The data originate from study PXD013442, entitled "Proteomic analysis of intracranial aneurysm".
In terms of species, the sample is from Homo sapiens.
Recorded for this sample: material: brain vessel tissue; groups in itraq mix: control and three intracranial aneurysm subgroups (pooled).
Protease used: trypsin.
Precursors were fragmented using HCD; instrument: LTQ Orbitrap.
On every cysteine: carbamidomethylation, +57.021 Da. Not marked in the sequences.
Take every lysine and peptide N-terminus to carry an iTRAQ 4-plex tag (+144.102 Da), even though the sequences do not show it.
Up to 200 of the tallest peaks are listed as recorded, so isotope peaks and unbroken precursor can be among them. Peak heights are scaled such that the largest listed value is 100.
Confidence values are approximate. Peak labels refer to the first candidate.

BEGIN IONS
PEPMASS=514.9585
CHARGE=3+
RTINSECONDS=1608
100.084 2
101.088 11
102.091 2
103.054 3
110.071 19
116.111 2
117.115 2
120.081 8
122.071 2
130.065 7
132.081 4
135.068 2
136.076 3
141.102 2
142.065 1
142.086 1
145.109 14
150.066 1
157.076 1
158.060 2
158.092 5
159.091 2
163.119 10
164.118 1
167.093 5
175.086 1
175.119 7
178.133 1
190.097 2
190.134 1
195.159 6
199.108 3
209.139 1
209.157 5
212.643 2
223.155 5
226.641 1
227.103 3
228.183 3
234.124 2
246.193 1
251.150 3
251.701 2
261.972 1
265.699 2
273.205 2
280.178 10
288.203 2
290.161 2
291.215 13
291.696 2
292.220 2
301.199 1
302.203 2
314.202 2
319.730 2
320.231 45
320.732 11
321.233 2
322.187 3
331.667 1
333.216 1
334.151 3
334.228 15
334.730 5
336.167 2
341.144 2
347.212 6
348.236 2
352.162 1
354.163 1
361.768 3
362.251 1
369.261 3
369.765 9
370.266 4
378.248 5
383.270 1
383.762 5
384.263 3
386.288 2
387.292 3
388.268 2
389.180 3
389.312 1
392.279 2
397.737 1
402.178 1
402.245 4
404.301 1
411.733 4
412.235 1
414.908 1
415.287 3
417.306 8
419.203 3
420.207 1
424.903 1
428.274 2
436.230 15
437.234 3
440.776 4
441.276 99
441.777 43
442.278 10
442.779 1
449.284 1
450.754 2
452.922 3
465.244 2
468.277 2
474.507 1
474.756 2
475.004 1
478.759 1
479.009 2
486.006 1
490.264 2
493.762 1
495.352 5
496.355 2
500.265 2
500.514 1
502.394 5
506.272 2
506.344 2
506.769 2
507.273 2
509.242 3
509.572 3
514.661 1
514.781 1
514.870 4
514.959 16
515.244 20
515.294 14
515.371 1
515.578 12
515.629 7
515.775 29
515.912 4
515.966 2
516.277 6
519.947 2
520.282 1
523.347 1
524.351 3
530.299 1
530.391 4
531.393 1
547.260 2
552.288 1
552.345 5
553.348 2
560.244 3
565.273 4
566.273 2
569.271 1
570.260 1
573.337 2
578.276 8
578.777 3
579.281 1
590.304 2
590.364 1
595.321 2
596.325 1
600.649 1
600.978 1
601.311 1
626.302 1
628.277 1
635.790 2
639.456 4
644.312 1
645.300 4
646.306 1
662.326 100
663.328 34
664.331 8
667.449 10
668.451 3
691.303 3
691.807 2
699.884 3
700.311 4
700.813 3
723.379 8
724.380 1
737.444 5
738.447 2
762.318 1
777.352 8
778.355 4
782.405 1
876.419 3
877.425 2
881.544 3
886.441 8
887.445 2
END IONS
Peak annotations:
m/z 175.119: y1
m/z 322.187: y2
m/z 436.230: y3
m/z 565.273: y4
m/z 662.326: y5
m/z 331.667: y5 2+
m/z 777.352: y6
m/z 389.180: y6 2+
m/z 876.419: y7
m/z 417.306: b1
m/z 209.157: b1 2+
m/z 530.391: b2
m/z 265.699: b2 2+
m/z 667.449: b3
m/z 334.228: b3 2+
m/z 383.762: b4 2+
m/z 881.544: b5
m/z 441.276: b5 2+
m/z 158.092: y1-NH3
m/z 419.203: y3-NH3
m/z 547.260: y4-H2O
m/z 644.312: y5-H2O
m/z 645.300: y5-NH3
m/z 389.312: a1
m/z 502.394: a2
m/z 639.456: a3
m/z 514.959: precursor 3+
m/z 199.108: int(PE-CO)
m/z 223.155: int(LH-CO)
m/z 227.103: int(PE)
m/z 251.150: int(LH)
m/z 341.144: int(PEN)
m/z 352.162: int(HVD)
m/z 465.244: int(LHVD)
m/z 110.071: imm(H)
m/z 120.081: imm(F)
m/z 145.109: intact tag
m/z 116.111: reporter
m/z 117.115: reporter
m/z 334.730: b3 2+ isotope
m/z 384.263: b4 2+ isotope
m/z 420.207: y3-NH3 isotope
m/z 437.234: y3 isotope
m/z 441.777: b5 2+ isotope
m/z 442.278: b5 2+ 2nd isotope
m/z 442.779: b5 2+ 3rd isotope
m/z 515.294: precursor 3+ isotope
m/z 515.629: precursor 3+ 2nd isotope
m/z 515.966: precursor 3+ 3rd isotope
m/z 531.393: b2 isotope
m/z 566.273: y4 isotope
m/z 646.306: y5-NH3 isotope
m/z 663.328: y5 isotope
m/z 664.331: y5 2nd isotope
m/z 668.451: b3 isotope
m/z 778.355: y6 isotope
m/z 877.425: y7 isotope
Sequence: KLHVDPENFR
Reliability: very strong, 99%
Mods: only the fixed ones; Elemental formula: C64[13C]6H111N19[15N]2O18; Mass error: -1.4 ppm; Neutral mass: 1541.854 Da; Cleavage: one end was not made by the enzyme